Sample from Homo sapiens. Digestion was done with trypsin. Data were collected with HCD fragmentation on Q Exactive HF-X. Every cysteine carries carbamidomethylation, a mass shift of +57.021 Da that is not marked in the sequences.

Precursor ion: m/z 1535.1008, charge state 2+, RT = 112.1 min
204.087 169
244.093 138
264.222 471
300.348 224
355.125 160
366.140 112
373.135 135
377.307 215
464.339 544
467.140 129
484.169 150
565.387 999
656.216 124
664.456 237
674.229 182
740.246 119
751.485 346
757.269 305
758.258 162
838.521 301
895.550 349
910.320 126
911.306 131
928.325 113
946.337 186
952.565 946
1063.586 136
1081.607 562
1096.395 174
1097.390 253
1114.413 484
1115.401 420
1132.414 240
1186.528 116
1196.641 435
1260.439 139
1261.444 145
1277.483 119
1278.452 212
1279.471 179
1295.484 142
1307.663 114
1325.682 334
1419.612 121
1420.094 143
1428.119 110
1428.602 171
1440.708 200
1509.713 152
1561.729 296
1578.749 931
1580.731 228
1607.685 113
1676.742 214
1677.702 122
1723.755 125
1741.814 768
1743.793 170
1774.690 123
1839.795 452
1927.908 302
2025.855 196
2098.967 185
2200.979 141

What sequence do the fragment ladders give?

The precursor ion (m/z 1535.1008, charge 2+) has a neutral mass of 3068.187 Da.

y-ion series, C-terminus onward, starting at 19.018 (water plus a proton):
y? 264.222: +245.204 = a stretch that the mass alone does not identify
y? 377.307: +113.085 = L/I
y? 464.339: +87.032 = S
y? 565.387: +101.048 = T
y? 664.456: +99.069 = V
y? 751.485: +87.029 = S
y? 838.521: +87.036 = S
y? 895.550: +57.029 = G
y? 952.565: +57.015 = G
y? 1081.607: +129.042 = E
y? 1196.641: +115.034 = D
y? 1325.682: +129.041 = E
y? 1440.708: +115.026 = D
y? 1774.690: +333.982 = a stretch that the mass alone does not identify
Step from the final y ion to the whole peptide (MH+): 1294.50 = a stretch that the mass alone does not identify

The b series is read from the N-terminus and starts from a proton (1.007):
b2 244.093: +243.086 = perhaps D + Q, or E + N, or G + W (order unknown)
b3 373.135: +129.042 = E
b? 674.229: +301.094 = perhaps D + W (order unknown)
b? 946.337: +272.108 = a stretch that the mass alone does not identify
b? 1132.414: +186.077 = W
b? 1295.484: +163.070 = Y

What the steps support is [243.086]E[301.094][272.108]WY[333.982]DEDEGGSSVTSL[245.204]; they leave the rest open. Read L as L or I.

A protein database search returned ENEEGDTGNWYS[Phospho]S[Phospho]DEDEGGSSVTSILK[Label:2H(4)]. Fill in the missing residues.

Gap 243.086 -> EN (243.086)
Gap 301.094 -> EGD (301.091)
Gap 272.108 -> TGN (272.112)
Gap 333.982 -> S[Phospho]S[Phospho] (333.997)
Gap 245.204 -> LK[Label:2H(4)] (245.204)
Total: 3068.163 Da calculated, 3068.187 Da from the precursor.

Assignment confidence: very high
Peak identities: 565.387 = y5, 952.565 = y10, 1081.607 = y11, 464.339 = y4, 1114.413 = b10-H2O, 264.222 = y2, 1839.795 = y17-H3PO4, 1196.641 = y12, 1115.401 = b10-NH3, 895.550 = y9, 751.485 = y7, 1325.682 = y13, 757.269 = b7-H2O, 838.521 = y8, 1132.414 = b10, 664.456 = y6, 377.307 = y3, 1676.742 = y16-H3PO4, 1278.452 = b11-NH3, 1440.708 = y14, 2025.855 = y18-H3PO4, 946.337 = b9, 674.229 = b6, 758.258 = b7-NH3, 355.125 = b3-H2O, 1509.713 = y15-H3PO4, 484.169 = b4-H2O, 1295.484 = b11, 244.093 = b2, 1063.586 = y11-H2O, 373.135 = b3, 656.216 = b6-H2O, 1774.690 = y16, 1277.483 = b11-H2O, 1307.663 = y13-H2O, 928.325 = b9-H2O, 1607.685 = y15